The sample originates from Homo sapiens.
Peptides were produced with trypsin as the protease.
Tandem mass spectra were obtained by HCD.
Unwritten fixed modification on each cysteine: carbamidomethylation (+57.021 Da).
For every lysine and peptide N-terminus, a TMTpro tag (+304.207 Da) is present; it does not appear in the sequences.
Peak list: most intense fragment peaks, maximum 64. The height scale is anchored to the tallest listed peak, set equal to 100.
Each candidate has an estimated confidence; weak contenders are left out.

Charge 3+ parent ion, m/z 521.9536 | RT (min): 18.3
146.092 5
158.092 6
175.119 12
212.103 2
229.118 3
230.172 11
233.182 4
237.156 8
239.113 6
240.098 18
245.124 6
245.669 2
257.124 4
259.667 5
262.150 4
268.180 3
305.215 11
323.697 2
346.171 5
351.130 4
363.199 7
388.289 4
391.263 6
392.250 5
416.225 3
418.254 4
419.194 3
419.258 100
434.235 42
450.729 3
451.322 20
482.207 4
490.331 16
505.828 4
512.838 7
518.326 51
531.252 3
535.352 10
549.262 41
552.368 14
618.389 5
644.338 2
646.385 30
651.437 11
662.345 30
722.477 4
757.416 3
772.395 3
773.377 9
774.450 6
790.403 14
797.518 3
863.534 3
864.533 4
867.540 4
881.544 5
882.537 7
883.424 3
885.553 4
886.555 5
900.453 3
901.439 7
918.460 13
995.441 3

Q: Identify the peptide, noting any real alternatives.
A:
1. NVQQQLDATSR | almost certain

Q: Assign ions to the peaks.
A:
- b1, 419.258
- b2, 518.326
- y4, 434.235
- y5, 549.262
- b3, 646.385
- y6, 662.345
- a2, 490.331
- y7, 790.403
- y8, 918.460
- y1, 175.119
- whole tag, 305.215
- y7-NH3, 773.377
- y8-NH3, 901.439
- y3, 363.199
- y1-NH3, 158.092
- b4, 774.450
- a1, 391.263
- y2-NH3, 245.124
- a3, 618.389
- y3-NH3, 346.171
- y2, 262.150
- internal-QQ, 257.124
- y8-H2O 2+, 450.729
- internal-LD, 229.118
- y7-H2O, 772.395
- b4-NH3, 757.416
- y4-H2O, 416.225
- y5-H2O, 531.252
- y8-H2O, 900.453
- y6-H2O, 644.338

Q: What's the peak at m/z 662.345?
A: The m/z 662.345 peak is y6, meaning the last 6 residues (LDATSR), charge 1+.